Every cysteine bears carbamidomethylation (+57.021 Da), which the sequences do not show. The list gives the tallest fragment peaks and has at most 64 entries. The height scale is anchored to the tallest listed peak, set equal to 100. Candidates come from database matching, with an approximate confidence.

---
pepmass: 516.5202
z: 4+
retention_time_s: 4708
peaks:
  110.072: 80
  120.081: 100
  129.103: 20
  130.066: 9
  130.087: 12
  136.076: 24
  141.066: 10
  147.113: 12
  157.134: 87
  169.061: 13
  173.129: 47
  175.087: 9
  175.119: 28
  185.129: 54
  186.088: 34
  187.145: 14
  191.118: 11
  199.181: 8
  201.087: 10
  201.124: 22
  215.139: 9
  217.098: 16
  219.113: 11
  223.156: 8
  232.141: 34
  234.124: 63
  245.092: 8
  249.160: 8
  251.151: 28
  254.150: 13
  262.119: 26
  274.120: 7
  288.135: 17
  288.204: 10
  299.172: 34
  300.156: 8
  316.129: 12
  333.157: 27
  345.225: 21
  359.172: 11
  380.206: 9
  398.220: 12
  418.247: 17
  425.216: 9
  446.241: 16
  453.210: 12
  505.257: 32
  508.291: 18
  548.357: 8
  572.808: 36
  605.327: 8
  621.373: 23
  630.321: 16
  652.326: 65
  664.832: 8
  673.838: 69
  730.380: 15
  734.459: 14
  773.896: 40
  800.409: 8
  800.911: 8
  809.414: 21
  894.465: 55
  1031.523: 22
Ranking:
#1 LANFASLSDLHK[GG]FCLGR (99%)
Elemental formula: C91H143N27O26S
Theoretical neutral mass: 2062.0418 Da
Precursor error: +4.8 ppm
Bonds covered: 15 of 16
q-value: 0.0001
Labelled peaks:
- 110.07: immonium H
- 120.08: immonium F
- 157.13: a2
- 173.13: internal SL-28
- 175.12: y1
- 185.13: b2
- 186.09: internal AN
- 191.12: internal FA-28
- 201.12: internal SL
- 219.11: internal FA
- 223.16: internal LH-28
- 232.14: y2
- 234.12: internal NF-28
- 251.15: internal LH
- 262.12: internal NF
- 299.17: b3
- 333.16: internal ANF
- 345.23: y3
- 380.21: internal HK[GG]
- 418.25: a4
- 446.24: b4
- 453.21: internal SDLH
- 505.26: y4
- 572.81: y8^2
- 630.32: y9^2
- 652.33: y5
- 664.83: y10-18^2
- 673.84: y10^2
- 730.38: y11^2
- 773.90: y12^2
- 800.41: y13-18^2
- 800.91: y13-18^2+i
- 809.41: y13^2
- 894.47: y6
- 1031.52: y7

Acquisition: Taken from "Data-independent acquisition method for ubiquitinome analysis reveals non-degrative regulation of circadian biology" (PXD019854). Taxon: Homo sapiens. Cleaved with trypsin. Instrument: Q Exactive (fragmentation by HCD).